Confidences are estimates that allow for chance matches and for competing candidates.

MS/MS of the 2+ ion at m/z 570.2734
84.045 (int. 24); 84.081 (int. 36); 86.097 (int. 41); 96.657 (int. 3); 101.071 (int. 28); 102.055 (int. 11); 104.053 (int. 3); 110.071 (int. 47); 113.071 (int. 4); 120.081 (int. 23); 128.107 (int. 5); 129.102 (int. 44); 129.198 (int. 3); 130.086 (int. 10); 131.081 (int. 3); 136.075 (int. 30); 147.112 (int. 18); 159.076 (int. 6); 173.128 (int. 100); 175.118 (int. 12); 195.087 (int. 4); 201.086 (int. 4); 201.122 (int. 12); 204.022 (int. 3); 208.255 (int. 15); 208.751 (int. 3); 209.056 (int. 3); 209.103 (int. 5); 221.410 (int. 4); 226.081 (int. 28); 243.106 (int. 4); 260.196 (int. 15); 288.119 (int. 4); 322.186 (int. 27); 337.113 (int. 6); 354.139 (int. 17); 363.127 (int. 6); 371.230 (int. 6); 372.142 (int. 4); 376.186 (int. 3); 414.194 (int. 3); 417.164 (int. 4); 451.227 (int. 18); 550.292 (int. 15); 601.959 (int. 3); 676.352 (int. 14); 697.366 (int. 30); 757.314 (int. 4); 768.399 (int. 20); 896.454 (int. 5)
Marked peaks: y1 = 175.118 | y2 = 322.186 | y3 = 451.227 | y4 = 550.292 | y5 = 697.366 | y6 = 768.399 | y7 = 896.454 | b3 = 372.142 | y6-NH3++ = 376.186 | b2-H2O = 226.081 | b3-H2O = 354.139 | a1 = 102.055 | imm(E-H2O) = 84.045 | imm(Q) = 101.071 | imm(F) = 120.081
First choice: ENQAFVEFR - high
Mods: none
Molecular formula: C51H74N14O16
Monoisotopic mass: 1138.5407 Da
Precursor error: -7.4 ppm
Protein: NIPSNAP domain-containing protein (NIPSNAP2, A0ABI7XNY6)
Residues whose order the peaks leave open: E1-N2

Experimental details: The origin of the sample is Felis catus. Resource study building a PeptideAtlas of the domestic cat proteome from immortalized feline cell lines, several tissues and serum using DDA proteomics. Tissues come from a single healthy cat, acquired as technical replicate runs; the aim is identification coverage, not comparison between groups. The digest was prepared with trypsin. Fragmentation by HCD; spectra measured on Q Exactive HF.